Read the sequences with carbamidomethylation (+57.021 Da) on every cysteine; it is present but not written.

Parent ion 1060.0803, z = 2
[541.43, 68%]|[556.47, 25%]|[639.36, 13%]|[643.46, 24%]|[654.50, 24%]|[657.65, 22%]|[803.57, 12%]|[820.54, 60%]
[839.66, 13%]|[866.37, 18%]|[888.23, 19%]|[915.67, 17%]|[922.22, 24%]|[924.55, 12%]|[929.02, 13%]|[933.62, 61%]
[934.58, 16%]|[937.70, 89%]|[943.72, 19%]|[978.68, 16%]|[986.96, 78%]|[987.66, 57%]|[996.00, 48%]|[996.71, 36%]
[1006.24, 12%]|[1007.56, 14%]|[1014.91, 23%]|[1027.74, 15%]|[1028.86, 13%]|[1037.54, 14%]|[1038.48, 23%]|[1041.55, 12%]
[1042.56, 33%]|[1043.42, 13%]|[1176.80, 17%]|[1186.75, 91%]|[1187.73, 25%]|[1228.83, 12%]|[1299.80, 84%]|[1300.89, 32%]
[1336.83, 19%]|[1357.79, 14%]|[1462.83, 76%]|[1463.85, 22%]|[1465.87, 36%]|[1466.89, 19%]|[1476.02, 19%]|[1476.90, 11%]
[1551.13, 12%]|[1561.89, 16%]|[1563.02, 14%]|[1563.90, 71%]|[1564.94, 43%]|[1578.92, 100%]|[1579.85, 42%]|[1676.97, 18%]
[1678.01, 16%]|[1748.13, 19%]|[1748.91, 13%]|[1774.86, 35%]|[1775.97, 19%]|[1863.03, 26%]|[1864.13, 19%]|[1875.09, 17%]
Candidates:
  KKDALTYIENCELPVVVK, very strong, 99%
Mods: only the fixed ones
Precursor mass error: +3.1 ppm
Backbone bonds with an ion: 14 of 17
Organism: Staphylococcus aureus
Observed mass: 2118.146 Da
Residues the ladder does not order: E9-N10, P14-V15, V17-K18
Annotation: {"y5": 541.43, "b5": 556.47, "y6": 654.50, "b7-NH3": 803.57, "b7": 820.54, "b15^2": 888.23, "b8-H2O": 915.67, "b8": 933.62, "b8 isotope": 934.58, "b16^2": 937.70, "y8": 943.72, "y17^2": 996.00, "b10": 1176.80, "y10": 1186.75, "y10 isotope": 1187.73, "y11": 1299.80, "y11 isotope": 1300.89, "b11": 1336.83, "y12": 1462.83, "y12 isotope": 1463.85, "b12": 1465.87, "b12 isotope": 1466.89, "b13-NH3": 1561.89, "b13-NH3 isotope": 1563.02, "y13": 1563.90, "y13 isotope": 1564.94, "b13": 1578.92, "b13 isotope": 1579.85, "y14": 1676.97, "y14 isotope": 1678.01, "y15": 1748.13, "b15": 1774.86, "b15 isotope": 1775.97, "y16": 1863.03, "y16 isotope": 1864.13}

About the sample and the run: The sample was obtained from Staphylococcus aureus subsp. aureus str. Newman. The sample: strain: Newman; material: cells; medium: chemically defined medium without methionine; treatment: methionine addition after methionine deprivation; dose: 10 mM methionine; time: 240 min after methionine addition; method: Orbitrap Elite, label-free. The protein sample was treated with trypsin for digestion. The method of fragmentation was CID. Fragment tolerance: 0.5 m/z.